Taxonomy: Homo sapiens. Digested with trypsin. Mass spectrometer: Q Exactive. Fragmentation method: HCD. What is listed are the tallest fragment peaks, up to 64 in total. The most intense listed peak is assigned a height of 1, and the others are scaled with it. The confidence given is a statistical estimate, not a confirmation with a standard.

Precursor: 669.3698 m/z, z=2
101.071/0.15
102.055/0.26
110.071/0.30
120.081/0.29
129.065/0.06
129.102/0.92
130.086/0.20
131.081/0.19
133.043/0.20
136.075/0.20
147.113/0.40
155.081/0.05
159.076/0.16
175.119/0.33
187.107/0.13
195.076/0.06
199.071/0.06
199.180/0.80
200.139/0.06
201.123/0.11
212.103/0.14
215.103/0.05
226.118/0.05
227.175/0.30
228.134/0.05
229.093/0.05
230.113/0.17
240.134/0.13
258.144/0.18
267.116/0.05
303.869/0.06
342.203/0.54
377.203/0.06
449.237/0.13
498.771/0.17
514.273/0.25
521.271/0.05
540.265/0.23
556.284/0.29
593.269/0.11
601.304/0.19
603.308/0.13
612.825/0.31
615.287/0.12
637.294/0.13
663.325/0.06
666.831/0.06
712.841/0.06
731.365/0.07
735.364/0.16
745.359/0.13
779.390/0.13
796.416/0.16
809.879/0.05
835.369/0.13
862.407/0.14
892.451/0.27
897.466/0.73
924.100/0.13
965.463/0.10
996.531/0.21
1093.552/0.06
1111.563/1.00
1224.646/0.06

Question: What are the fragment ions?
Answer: 1111.563 = y9, 129.102 = y1-18, 199.180 = a2, 897.466 = y7, 342.203 = b3, 147.113 = y1, 612.825 = y10^2, 227.175 = b2, 556.284 = y9^2, 102.055 = E immonium, 540.265 = y4, 996.531 = y8, 136.075 = Y immonium, 130.086 = y1-17, 258.144 = y2-18, 498.771 = y8^2, 230.113 = internal TQ, 796.416 = y6, 101.071 = Q immonium, 212.103 = internal TQ-18, 449.237 = y7^2, 779.390 = y6-17, 187.107 = internal DV-28, 201.123 = internal VT, 1093.552 = y9-18, 377.203 = y3, 1224.646 = y10, 215.103 = internal DV, 521.271 = internal TQKY

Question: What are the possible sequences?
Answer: LLDVTQKYTEK (99%)

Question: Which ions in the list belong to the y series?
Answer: y1, y3, y4, y6, y7, y8, y9 and y10.